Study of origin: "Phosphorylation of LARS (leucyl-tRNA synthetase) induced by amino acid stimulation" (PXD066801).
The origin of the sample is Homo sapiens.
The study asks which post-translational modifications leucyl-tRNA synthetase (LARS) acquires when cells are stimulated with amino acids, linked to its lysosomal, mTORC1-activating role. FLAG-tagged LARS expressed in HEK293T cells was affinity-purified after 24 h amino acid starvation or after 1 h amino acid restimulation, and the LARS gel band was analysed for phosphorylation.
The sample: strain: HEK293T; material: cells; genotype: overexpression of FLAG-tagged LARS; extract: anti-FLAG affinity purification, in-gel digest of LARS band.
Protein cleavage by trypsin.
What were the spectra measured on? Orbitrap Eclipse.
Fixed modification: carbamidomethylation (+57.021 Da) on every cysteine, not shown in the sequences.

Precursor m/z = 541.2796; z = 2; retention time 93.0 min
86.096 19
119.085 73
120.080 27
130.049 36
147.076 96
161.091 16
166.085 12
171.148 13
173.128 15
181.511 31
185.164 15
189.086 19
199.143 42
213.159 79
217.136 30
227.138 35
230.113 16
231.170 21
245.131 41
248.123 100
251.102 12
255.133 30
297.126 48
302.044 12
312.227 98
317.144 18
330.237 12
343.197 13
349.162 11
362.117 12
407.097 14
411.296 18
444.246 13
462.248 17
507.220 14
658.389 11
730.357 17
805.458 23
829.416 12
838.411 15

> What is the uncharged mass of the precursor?
In daltons, 1080.545, from (m/z − 1.00728) × 2.

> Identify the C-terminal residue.
Glutamine, written Q.

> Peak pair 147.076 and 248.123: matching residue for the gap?
It works out to 101.047, which fits threonine (T) (residue mass 101.048).

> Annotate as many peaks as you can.
y_1 +Q (147.076), y_2 +T (248.123), b_2 +ST (189.086), b_5 +GNF (507.220), y_1-NH3 (130.049), y_2-H2O (230.113), y_3-H2O (343.197), y_4-H2O (444.246), a_2 (161.091), imm(L/I) (86.096), imm(F) (120.080)

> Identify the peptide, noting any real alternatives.
STGNFLTLTQ
Certainty: firm

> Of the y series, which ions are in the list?
y1 and y2.

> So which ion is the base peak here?
The peak at m/z 248.123 is y_2: the last 2 residues (TQ), charge 1+.

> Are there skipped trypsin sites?
No.

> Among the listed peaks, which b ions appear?
b2 and b5.